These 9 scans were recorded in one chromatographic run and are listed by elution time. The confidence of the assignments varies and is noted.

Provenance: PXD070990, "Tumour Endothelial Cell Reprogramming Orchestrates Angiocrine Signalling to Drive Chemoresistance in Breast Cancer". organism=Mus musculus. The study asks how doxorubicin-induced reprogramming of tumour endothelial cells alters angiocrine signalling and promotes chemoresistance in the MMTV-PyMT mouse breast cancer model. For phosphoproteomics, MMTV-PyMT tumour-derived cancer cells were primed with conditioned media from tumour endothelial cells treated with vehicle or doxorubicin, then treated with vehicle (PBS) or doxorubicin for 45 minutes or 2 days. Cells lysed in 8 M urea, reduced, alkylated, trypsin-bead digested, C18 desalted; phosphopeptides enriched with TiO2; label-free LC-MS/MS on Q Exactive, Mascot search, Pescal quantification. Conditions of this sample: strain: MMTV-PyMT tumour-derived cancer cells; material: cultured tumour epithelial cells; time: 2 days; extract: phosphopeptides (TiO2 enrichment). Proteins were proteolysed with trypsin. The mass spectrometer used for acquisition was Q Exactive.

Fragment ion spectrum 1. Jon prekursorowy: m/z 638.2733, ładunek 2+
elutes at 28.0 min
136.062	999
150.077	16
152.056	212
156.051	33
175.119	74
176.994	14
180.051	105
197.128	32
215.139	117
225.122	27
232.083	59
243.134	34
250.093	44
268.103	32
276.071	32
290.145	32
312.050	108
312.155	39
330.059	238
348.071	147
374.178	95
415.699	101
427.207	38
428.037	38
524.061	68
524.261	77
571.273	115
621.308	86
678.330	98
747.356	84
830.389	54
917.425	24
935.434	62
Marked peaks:
- 175.119: y1
- 290.145: y2
- 427.207: y3
- 524.261: y4
- 621.308: y5
- 678.330: y6
- 243.134: b2
- 747.356: y7-H3PO4
- 374.178: y7-H3PO4²⁺
- 935.434: y9-H3PO4
- 225.122: b2-H2O
- 312.155: b3-H2O
- 215.139: a2
Putative peptide: ELSTS(+79.97)GPPHDR
Reliability: strong

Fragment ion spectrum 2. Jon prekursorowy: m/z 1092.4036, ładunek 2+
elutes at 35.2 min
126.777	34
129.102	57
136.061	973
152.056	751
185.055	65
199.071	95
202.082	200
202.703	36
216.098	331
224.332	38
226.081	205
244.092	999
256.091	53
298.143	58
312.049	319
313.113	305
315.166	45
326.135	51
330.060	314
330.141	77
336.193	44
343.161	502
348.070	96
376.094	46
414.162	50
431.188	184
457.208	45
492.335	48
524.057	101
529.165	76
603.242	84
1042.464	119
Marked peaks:
- 529.165: y4
- 244.092: b2
- 343.161: b3
- 457.208: b4
- 202.082: y2-H3PO4
- 330.141: y3-H3PO4
- 431.188: y4-H3PO4
- 603.242: y6-H3PO4
- 226.081: b2-H2O
- 326.135: b3-NH3
- 216.098: a2
- 315.166: a3
Putative peptide: NEVNGTS(+79.97)EDIKSEGDTQS(+79.97)N
Reliability: very weak
Also possible: NEVNGTSEDIKS(+79.97)EGDTQS(+79.97)N - very weak; NEVNGT(+79.97)SEDIKSEGDTQS(+79.97)N - very weak

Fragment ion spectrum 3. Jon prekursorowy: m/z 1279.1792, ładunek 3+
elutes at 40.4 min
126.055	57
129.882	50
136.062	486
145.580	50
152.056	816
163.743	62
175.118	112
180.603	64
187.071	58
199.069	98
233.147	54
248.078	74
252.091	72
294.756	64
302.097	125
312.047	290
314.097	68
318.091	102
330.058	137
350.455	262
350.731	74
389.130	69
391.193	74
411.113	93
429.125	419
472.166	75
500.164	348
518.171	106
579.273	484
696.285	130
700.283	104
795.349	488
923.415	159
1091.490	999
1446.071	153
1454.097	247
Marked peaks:
- 175.118: y1
- 391.193: y3
- 579.273: y5
- 795.349: y7
- 923.415: y8
- 1091.490: y10
- 1446.071: y26²⁺
- 518.171: b5
- 1454.097: y27-H3PO4²⁺
- 199.069: b2-H2O
- 314.097: b3-H2O
- 429.125: b4-H2O
- 500.164: b5-H2O
- 187.071: int(DA)
- 302.097: int(DDA)
- 318.091: int(SDD)
- 389.130: int(SDDA)
Putative peptide: ESDDALTVNEETSEESHQM(+15.99)EGSGVS(+79.97)PAQTDSTSER
Reliability: moderate

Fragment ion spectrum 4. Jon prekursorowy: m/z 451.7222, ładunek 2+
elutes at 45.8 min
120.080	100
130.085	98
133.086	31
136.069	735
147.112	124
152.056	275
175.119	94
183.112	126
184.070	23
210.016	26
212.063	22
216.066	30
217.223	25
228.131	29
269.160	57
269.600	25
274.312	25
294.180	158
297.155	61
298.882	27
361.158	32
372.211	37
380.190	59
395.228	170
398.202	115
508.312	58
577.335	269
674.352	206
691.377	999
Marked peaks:
- 147.112: y1
- 294.180: y2
- 395.228: y3
- 508.312: y4
- 228.131: b2
- 130.085: y1-NH3
- 577.335: y5-H3PO4
- 691.377: y6-H3PO4
- 297.155: b3-H3PO4
- 120.080: Imm-F
Putative peptide: INS(+79.97)LTFK
Reliability: very strong

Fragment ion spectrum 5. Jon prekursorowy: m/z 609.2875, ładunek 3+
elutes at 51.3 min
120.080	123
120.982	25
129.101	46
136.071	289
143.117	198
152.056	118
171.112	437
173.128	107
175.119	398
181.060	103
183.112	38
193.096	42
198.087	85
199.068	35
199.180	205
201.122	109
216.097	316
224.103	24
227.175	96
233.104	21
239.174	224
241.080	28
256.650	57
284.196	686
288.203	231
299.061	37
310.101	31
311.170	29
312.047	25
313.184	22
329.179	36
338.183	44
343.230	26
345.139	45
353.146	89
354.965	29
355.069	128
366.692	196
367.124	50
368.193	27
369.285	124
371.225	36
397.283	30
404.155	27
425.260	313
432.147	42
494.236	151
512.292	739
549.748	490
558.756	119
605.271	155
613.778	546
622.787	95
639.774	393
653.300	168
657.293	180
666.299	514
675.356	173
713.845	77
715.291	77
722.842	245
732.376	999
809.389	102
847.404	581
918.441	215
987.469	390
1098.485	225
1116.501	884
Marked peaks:
- 175.119: y1
- 288.203: y2
- 425.260: y3
- 512.292: y4
- 256.650: y4²⁺
- 675.356: y5
- 338.183: y5²⁺
- 732.376: y6
- 366.692: y6²⁺
- 847.404: y7
- 918.441: y8
- 715.291: y12²⁺
- 171.112: b2
- 284.196: b3
- 397.283: b4
- 329.179: y5-H2O²⁺
- 987.469: y9-H3PO4
- 494.236: y9-H3PO4²⁺
- 1116.501: y10-H3PO4
- 558.756: y10-H3PO4²⁺
- 622.787: y11-H3PO4²⁺
- 666.299: y12-H3PO4²⁺
- 722.842: y13-H3PO4²⁺
- 143.117: a2
- 369.285: a4
- 173.128: int(LS-CO)
- 183.112: int(LS-H2O)
- 198.087: int(SQ-H2O)
- 199.180: int(LL-CO)
- 201.122: int(LS)
- 216.097: int(SQ)
- 227.175: int(LL)
- 345.139: int(SQE)
- 371.225: int(GLLS)
Putative peptide: LGLLSQES(+79.97)ADGYSHLR
Reliability: very strong

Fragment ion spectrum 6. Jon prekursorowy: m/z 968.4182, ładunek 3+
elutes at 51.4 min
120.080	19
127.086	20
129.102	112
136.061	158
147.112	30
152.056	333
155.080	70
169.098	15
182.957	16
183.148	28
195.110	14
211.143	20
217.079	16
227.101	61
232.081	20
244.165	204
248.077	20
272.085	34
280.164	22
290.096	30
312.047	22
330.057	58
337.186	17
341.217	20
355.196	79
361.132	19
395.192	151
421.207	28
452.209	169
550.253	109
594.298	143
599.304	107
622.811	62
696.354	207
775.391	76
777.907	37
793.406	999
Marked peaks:
- 147.112: y1
- 244.165: y2
- 599.304: y5
- 696.354: y6
- 793.406: y7
- 290.096: b3
- 361.132: b4
- 129.102: y1-H2O
- 355.196: y3-H2O
- 775.391: y7-H2O
- 594.298: y11-H3PO4²⁺
- 622.811: y12-H3PO4²⁺
- 272.085: b3-H2O
- 127.086: int(GP-CO)
- 155.080: int(GP)
- 169.098: int(AP)
- 183.148: int(PL-CO)
- 195.110: int(PP)
- 211.143: int(PL)
- 217.079: int(SE)
- 227.101: int(PE)
- 421.207: int(PPPE)
- 120.080: Imm-F
Putative peptide: SSDAPFGHQFSEEAAGPLS(+79.97)DPPPEEPK
Reliability: strong
Also possible: SSDAPFGHQFS(+79.97)EEAAGPLSDPPPEEPK - very weak

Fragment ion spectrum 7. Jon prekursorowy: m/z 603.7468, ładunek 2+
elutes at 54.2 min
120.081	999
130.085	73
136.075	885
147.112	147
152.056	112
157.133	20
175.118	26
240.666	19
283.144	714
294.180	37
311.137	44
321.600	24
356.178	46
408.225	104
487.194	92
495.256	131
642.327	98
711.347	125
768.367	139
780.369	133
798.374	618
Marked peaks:
- 147.112: y1
- 294.180: y2
- 408.225: y4
- 495.256: y5
- 642.327: y6
- 311.137: b2
- 130.085: y1-NH3
- 711.347: y7-H3PO4
- 356.178: y7-H3PO4²⁺
- 798.374: y8-H3PO4
- 283.144: a2
- 120.081: Imm-F
- 136.075: Imm-Y
Putative peptide: FYSS(+79.97)FSGGFK
Reliability: strong
Also possible: FYS(+79.97)SFSGGFK - very weak

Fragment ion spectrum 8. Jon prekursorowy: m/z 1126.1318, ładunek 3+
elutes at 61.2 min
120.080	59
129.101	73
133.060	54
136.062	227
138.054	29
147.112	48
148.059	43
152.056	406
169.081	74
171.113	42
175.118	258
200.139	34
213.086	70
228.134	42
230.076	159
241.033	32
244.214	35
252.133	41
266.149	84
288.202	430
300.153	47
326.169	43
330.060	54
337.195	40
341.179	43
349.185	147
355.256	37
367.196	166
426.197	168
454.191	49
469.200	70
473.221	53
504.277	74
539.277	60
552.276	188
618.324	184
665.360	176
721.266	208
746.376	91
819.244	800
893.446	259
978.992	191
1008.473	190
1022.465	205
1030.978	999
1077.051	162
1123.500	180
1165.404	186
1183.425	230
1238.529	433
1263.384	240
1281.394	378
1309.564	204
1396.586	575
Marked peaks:
- 175.118: y1
- 288.202: y2
- 504.277: y4
- 618.324: y5
- 746.376: y6
- 893.446: y7
- 1008.473: y8
- 1123.500: y9
- 1238.529: y10
- 1309.564: y11
- 1396.586: y12
- 1030.978: y19²⁺
- 1022.465: y19-NH3²⁺
- 200.139: int(NL-CO)
- 228.134: int(NL)
- 266.149: int(PPA)
- 341.179: int(PATA)
- 367.196: int(PPAT)
- 552.276: int(PPATAN)
- 120.080: Imm-F
Putative peptide: C(+57.02)DGS(+79.97)PRTPPST(+79.97)PPATANLSADDDFQNTDLR
Reliability: very weak
Also possible: C(+57.02)DGS(+79.97)PRT(+79.97)PPSTPPATANLSADDDFQNTDLR - very weak; C(+57.02)DGSPRT(+79.97)PPST(+79.97)PPATANLSADDDFQNTDLR - very weak; C(+57.02)DGS(+79.97)PRTPPS(+79.97)TPPATANLSADDDFQNTDLR - very weak

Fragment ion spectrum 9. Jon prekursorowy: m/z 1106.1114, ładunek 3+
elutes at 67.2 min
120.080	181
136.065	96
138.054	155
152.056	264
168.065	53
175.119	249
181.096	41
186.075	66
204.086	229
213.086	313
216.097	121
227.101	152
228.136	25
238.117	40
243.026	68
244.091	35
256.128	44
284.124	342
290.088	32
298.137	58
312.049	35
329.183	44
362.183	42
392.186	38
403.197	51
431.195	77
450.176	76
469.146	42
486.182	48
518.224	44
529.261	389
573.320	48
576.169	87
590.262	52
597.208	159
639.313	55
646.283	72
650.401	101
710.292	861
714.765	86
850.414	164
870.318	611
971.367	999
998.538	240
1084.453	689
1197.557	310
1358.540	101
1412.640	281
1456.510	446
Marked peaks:
- 175.119: y1
- 450.176: y3
- 710.292: y5
- 870.318: y6
- 971.367: y7
- 1084.453: y8
- 1412.640: y11
- 576.169: b5
- 590.262: y9-H2O²⁺
- 1456.510: b14-H2O
- 213.086: int(PD)
- 216.097: int(SQ)
- 227.101: int(PE)
- 238.117: int(GTP-H2O)
- 244.091: int(EN)
- 256.128: int(GTP)
- 284.124: int(PDA)
- 298.137: int(PEA)
- 329.183: int(SQL)
- 431.195: int(PDAF)
- 518.224: int(PDAFS)
- 646.283: int(PDAFSQ)
- 120.080: Imm-F
Putative peptide: (-17.03)-QGT(+79.97)PEASSHDENGTPDAFSQLLTC(+57.02)PYC(+57.02)DR
Reliability: moderate
Also possible: (-17.03)-QGTPEASSHDENGT(+79.97)PDAFSQLLTC(+57.02)PYC(+57.02)DR - very weak